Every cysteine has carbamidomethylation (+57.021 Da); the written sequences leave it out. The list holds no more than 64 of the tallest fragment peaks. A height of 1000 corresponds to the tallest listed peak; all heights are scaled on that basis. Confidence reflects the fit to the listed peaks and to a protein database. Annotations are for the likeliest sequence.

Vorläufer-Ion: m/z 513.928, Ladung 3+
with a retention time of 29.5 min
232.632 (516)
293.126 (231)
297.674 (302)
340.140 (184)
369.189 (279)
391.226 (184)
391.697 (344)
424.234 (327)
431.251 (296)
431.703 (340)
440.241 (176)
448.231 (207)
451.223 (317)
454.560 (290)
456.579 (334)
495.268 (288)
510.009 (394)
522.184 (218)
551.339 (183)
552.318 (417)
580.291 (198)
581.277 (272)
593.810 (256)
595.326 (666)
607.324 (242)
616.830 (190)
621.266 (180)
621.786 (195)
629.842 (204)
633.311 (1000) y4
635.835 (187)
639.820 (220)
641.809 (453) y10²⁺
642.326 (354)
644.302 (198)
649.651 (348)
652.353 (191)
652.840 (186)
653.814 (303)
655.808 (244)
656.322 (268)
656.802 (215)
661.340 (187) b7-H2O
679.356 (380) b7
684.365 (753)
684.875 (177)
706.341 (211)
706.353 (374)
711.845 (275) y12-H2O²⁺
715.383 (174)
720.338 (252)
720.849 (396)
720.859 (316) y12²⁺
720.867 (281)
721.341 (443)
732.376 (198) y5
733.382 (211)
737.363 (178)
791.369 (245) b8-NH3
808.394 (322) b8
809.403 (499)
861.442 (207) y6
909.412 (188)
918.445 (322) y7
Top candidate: VASHNIGEVYWHK
ID confidence: 99%
Mods: none
Molecular formula: C71H102N20O19
Explained intensity: 21%
Cleavages seen: 6 of 12
Protein match: MalT-like TPR region domain-containing protein (NEF87_001244, A0ABY6HQV6)
Protein positions: 245-257
Stretches of unproven order: A2-S3, H4-I6, Y10-K13

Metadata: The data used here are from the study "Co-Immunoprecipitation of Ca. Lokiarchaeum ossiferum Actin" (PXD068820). Sampled organism(s): Candidatus Lokiarchaeum ossiferum. enzyme=trypsin. Spectrometer: timsTOF HT.